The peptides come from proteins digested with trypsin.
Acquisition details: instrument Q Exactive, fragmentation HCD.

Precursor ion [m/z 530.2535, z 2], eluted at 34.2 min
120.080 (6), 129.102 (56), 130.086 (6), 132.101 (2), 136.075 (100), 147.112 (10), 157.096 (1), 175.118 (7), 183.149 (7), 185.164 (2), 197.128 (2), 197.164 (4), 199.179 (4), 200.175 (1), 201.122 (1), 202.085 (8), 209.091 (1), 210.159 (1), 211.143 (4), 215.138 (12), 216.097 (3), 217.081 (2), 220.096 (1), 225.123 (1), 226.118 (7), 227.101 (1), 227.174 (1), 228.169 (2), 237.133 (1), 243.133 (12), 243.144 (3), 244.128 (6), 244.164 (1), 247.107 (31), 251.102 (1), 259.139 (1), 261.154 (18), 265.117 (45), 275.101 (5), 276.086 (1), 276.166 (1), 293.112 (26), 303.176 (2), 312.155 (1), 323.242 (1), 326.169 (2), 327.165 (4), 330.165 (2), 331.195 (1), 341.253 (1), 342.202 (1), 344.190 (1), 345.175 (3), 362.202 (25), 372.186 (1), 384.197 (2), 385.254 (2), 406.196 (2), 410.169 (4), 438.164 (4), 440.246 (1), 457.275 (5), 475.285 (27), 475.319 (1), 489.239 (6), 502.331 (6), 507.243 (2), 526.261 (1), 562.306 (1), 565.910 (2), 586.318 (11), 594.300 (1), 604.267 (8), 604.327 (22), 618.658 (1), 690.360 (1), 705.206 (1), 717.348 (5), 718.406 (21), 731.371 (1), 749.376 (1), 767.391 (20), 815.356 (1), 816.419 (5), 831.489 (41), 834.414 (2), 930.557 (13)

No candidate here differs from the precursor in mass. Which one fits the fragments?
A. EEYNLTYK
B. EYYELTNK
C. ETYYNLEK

The peptide is EYYELTNK (B). Counting the matched b and y ions gives 1 for A, 8 for B and 1 for C.

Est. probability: 0.99
Peaks accounted for: y1-H2O 129.10 | y1-NH3 130.09 | imm(Y) 136.08 | y1 147.11 | int(LT-H2O) 197.13 | int(LT) 215.14 | int(TN) 216.10 | int(EL-H2O) 225.12 | int(EL) 243.13 | y2-H2O 243.14 | y2-NH3 244.13 | y2 261.15 | a2 265.12 | b2-H2O 275.10 | b2 293.11 | y3-H2O 344.19 | y3-NH3 345.18 | y3 362.20 | y6²⁺ 384.20 | int(YEL) 406.20 | b3-H2O 438.16 | y4-H2O 457.28 | y4 475.29 | int(YELT) 507.24 | y5-H2O 586.32 | y5 604.33 | y6-H2O 749.38 | y6 767.39